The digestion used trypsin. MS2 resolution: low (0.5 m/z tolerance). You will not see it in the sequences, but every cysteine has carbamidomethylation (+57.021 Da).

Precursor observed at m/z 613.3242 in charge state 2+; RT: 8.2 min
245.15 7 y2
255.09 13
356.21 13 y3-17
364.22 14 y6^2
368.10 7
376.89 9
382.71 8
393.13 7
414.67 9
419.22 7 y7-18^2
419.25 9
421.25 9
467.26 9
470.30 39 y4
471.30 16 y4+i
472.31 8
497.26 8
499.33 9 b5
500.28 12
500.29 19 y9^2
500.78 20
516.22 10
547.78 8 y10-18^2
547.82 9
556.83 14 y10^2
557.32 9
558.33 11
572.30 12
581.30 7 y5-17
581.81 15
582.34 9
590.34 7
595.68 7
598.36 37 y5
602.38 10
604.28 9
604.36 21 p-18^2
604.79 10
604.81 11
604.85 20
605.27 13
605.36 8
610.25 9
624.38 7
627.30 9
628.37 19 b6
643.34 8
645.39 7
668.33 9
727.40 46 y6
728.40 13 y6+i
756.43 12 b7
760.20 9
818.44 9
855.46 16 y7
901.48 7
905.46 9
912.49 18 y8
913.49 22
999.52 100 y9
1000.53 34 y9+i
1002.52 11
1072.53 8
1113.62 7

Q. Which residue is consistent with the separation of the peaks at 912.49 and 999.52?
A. The separation is 87.03, consistent with serine (S) at residue mass 87.03.

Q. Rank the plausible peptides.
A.
1. IISGQEQPKPE [confident, 99%]

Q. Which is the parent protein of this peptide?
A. Nucleosome assembly protein (NAP1, P25293), residues 138 to 148.

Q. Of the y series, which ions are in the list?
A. y2, y4, y5, y6, y7, y8, y9 and y10.

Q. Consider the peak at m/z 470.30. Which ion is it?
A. The ion y4 accounts for m/z 470.30: the last 4 residues (PKPE), charge 1+.

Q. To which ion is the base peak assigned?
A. The ion at m/z 999.52 is y9, corresponding to the last 9 residues (SGQEQPKPE), charge 1+.